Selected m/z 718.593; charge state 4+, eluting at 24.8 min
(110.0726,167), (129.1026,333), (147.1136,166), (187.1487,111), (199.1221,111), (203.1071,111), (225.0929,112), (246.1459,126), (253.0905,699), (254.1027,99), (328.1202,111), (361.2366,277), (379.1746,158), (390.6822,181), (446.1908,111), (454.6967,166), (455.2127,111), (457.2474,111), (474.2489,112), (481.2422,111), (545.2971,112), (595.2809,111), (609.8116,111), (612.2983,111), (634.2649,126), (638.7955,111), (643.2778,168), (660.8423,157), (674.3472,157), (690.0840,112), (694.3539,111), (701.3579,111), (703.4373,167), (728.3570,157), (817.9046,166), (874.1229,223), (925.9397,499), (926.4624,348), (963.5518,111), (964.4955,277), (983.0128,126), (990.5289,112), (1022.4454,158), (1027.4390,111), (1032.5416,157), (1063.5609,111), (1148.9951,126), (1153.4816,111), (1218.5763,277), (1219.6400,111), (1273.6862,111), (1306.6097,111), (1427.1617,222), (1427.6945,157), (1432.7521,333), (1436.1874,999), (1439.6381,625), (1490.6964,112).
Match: DHVQYHQLTDSDITEGDDKDVVTIK
Estimated confidence: confident
Modifications: none
Chemical formula: C122H191N33O47
From protein: Uncharacterized protein (T265_07827, A0A074ZMB5)
Residues: 670-694
Organism: Opisthorchis viverrini
Order not fixed by the main ion series: D1-H2, V3-Y5, T9-D10, S11-D12, I13-T14, D17-T23
Fragment assignments: immonium H at 110.0726, y1-H2O at 129.1026, y1 at 147.1136, b2 at 253.0905, b6++ at 390.6822, b7-NH3++ at 446.1908, b7++ at 454.6967, y10++ at 545.2971, y11++ at 609.8116, b5 at 643.2778, y15++ at 817.9046, y17++ at 925.9397, y9 at 1032.5416, b23++ at 1306.6097, y13 at 1432.7521, p++ at 1436.1874, b12 at 1439.6381

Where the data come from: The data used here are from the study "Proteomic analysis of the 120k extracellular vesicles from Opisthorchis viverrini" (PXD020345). The sample material stems from Opisthorchis viverrini. The sample: material: 120k extracellular vesicles from adult worm excretory/secretory products; medium: RPMI 1640 with 1% glucose; extract: surface peptides (trypsin shaving). Protease for the digest: trypsin. The mass spectrometer was TripleTOF 6600.